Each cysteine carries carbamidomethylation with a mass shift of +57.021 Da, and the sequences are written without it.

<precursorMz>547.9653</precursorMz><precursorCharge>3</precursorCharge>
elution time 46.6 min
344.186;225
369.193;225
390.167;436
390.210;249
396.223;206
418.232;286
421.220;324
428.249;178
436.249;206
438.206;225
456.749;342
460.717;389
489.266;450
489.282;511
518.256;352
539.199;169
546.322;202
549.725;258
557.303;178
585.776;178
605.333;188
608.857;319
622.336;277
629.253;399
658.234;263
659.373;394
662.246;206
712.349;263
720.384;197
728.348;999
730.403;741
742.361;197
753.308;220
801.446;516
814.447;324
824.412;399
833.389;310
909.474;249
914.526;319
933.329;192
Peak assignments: y3-NH3 = 344.186, y4 = 418.232, y5 = 489.266, y7 = 659.373, b7 = 728.348, y8 = 730.403, y9 = 801.446, b8-NH3 = 824.412, y10 = 914.526
Call: VQDLGSQIAAAVAGDVK
Confidence: very likely
PTMs: none
Molecular formula: C70H120N20O25
Theoretical neutral mass: 1640.8733 Da
Bonds covered: 6 of 16
Taxon: Caulobacter vibrioides
Termini: one end was not made by the enzyme

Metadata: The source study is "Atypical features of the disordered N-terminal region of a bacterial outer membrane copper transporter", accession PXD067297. Taxonomy: Caulobacter vibrioides NA1000. Conditions of this sample: strain: NA1000; medium: PYE. Proteolysis: trypsin. MS/MS acquired on timsTOF Pro.